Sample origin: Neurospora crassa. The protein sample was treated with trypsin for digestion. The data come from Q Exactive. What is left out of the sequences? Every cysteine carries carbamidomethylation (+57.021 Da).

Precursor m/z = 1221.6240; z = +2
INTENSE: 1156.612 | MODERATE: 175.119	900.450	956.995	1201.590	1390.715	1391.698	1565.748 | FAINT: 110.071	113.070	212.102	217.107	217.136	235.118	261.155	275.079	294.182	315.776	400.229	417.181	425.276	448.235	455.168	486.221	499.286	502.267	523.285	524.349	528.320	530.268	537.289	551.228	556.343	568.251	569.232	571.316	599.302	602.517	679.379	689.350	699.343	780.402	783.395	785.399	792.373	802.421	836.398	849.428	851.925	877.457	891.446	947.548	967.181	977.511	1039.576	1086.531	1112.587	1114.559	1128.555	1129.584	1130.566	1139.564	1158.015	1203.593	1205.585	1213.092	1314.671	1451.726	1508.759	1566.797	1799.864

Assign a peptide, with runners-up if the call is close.
LMGLDLPHGGHLSHGYQTPQRK, almost certain

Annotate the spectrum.
528.320 = y_4, 977.511 = y_8, 1114.559 = y_9, 1201.590 = y_10, 1314.671 = y_11, 1451.726 = y_12, 1508.759 = y_13, 783.395 = y_14++, 851.925 = y_15++, 1799.864 = y_16, 900.450 = y_16++, 956.995 = y_17++, 530.268 = b_5, 877.457 = b_8, 1128.555 = b_11, 891.446 = y_16-H2O++, 1139.564 = b_21-H2O++, 217.136 = a_2, 502.267 = a_5, 1213.092 = precursor-NH3++, 486.221 = internal PHGGH, 599.302 = internal PHGGHL, 110.071 = immonium H

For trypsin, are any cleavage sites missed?
1, on the C-terminal side of R21.

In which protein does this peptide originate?
Serine hydroxymethyltransferase, cytosolic (for, P34898), residues 130 to 151.

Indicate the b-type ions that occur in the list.
b5, b8 and b11.